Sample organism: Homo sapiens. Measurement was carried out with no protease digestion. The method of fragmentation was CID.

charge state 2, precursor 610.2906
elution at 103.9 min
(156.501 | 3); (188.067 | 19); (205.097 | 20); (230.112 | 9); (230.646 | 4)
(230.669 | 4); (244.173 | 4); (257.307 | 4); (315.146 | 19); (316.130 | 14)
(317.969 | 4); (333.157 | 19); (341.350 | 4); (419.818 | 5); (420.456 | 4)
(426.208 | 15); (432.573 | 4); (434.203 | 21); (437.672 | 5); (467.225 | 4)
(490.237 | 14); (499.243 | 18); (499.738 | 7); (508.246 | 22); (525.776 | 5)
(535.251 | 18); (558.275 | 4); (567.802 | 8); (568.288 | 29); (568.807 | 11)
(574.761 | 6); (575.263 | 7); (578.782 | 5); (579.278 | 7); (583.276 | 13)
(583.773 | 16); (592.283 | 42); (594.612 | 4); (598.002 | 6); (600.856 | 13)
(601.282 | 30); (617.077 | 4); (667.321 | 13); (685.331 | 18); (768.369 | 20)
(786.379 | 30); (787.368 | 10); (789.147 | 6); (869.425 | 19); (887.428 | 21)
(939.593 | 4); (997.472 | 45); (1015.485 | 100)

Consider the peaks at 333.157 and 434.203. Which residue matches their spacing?
The match is threonine (T): gap 101.046, residue mass 101.048.

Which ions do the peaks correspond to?
205.10 [y1 +W], 333.16 [y2 +Q], 434.20 [y3 +T], 535.25 [y4 +T], 467.23 [b4], 685.33 [b6 +FA], 786.38 [b7 +T], 887.43 [b8 +T], 1015.49 [b9 +Q], 508.25 [b9^2], 315.15 [y2-H2O], 316.13 [y2-NH3], 667.32 [b6-H2O], 768.37 [b7-H2O], 997.47 [b9-H2O], 499.24 [b9-H2O^2], 499.74 [b9-NH3^2], 601.28 [precursor-H2O^2], 230.11 [internal TQ]

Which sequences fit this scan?
ETVHFATTQW
Reliability: high, 99%

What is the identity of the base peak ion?
Ion b9 is the peak at m/z 1015.485: the first 9 residues (ETVHFATTQ), charge 1+.

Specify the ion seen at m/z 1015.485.
The peak at m/z 1015.485 comes from b9, that is, the first 9 residues (ETVHFATTQ), charge 1+.

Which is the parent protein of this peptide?
Protein Jumonji (JARID2, Q92833), residues 1027 to 1036.

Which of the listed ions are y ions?
y1, y2, y3 and y4.